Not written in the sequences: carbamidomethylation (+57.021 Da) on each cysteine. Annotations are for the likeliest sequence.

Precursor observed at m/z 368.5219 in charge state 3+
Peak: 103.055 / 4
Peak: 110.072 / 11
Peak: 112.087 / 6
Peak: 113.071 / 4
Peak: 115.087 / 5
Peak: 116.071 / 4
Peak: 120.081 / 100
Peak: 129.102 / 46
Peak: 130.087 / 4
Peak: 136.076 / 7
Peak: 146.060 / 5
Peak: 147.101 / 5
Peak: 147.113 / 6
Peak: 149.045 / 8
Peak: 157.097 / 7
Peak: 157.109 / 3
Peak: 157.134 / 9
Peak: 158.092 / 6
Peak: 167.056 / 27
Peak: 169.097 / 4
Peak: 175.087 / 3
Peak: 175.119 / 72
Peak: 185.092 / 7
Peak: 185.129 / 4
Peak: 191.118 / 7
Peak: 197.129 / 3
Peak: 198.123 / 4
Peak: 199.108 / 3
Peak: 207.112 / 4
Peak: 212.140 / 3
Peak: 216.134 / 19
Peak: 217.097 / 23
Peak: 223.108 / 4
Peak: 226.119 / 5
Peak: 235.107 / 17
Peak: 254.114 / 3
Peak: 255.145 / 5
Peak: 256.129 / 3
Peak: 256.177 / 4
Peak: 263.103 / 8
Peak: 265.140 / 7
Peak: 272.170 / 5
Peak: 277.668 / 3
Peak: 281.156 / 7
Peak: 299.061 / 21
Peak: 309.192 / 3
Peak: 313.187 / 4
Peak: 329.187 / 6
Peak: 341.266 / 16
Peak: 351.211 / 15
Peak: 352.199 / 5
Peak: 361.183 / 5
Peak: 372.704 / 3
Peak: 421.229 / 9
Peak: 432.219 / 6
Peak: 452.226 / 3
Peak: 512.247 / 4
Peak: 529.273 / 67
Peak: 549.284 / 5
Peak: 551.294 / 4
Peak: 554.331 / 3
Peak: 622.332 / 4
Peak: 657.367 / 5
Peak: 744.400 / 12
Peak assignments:
120.081 → immonium F
175.119 → y1
529.273 → y5
216.134 → int(SK)
235.107 → a2
744.400 → y7
421.229 → y8^2+
263.103 → b2
281.156 → y8^3+
265.140 → y5^2+
157.097 → int(PS-28)
185.092 → int(PS)
432.219 → y4
112.087 → immonium R-17
329.187 → y6^2+
158.092 → y1-17
657.367 → y6
361.183 → y3
226.119 → int(PAG)
198.123 → int(SK-18)
313.187 → int(PSK)
512.247 → y5-17
169.097 → int(PA)
372.704 → y7^2+
157.109 → y1-18
Plausible peptides:
- FDPSKPAGER | high
Mods: none
Share of listed intensity explained: 56%
Cleavages seen: 7 of 9
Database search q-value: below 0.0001
Protein match: 5'-nucleotidase (CHLRE_03g180600v5, A0A2K3DXR8)
Residues the ladder does not order: F1-D2, G8-E9

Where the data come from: The sample is from Chlamydomonas reinhardtii. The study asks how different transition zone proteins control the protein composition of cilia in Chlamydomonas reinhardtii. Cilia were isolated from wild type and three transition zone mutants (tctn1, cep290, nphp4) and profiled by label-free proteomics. Sample conditions: strain: 21gr (CC-1690, mt+); genotype: wild type; material: cilia. Digestion of the proteins employed trypsin. Run on Q Exactive HF, fragmented with HCD.